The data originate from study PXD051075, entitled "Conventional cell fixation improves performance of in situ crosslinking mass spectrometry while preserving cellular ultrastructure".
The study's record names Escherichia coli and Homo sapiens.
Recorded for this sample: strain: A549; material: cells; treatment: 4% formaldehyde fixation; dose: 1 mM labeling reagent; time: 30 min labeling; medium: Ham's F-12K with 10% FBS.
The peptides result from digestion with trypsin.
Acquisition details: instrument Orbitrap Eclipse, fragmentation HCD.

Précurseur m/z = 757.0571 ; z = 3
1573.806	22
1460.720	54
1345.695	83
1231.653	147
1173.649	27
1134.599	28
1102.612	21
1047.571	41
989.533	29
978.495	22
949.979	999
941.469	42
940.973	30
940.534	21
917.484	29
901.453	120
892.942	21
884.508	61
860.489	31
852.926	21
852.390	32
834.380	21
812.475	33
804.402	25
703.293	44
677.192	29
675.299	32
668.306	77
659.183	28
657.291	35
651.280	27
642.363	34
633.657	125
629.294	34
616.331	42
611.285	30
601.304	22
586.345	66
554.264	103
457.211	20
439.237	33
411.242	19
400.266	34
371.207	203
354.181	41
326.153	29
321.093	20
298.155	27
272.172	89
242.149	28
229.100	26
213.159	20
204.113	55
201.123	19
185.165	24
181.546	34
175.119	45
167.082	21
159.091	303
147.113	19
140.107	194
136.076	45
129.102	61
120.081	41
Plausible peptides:
1. WK(prop)PPMIDNPSYQGIWKPR: 90%
Elemental formula: C107H157N27O26S
Monoisotopic mass: 2268.1514 Da
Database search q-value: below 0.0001
Source protein: Calnexin (CANX, P27824)
Organism: Homo sapiens
Order not shown by the fragments: W1-K2, Q12-I14
Fragment matches:
| m/z | ion |
|---|---|
| 136.076 | immonium Y |
| 159.091 | immonium W |
| 175.119 | y1 |
| 229.100 | int PM |
| 272.172 | y2 |
| 326.153 | int PPM |
| 354.181 | b2-17 |
| 371.207 | b2 |
| 400.266 | y3 |
| 439.237 | int PPMI |
| 457.211 | int PMID |
| 554.264 | int PPMID |
| 586.345 | y4 |
| 601.304 | y15(3+) |
| 616.331 | y10(2+) |
| 633.657 | y16(3+) |
| 668.306 | int PPMIDN |
| 852.926 | y14(2+) |
| 884.508 | y7 |
| 892.942 | y15-17(2+) |
| 901.453 | y15(2+) |
| 940.973 | y16-18(2+) |
| 941.469 | y16-17(2+) |
| 949.979 | y16(2+) |
| 1047.571 | y8 |
| 1134.599 | y9 |
| 1231.653 | y10 |
| 1345.695 | y11 |
| 1460.720 | y12 |
| 1573.806 | y13 |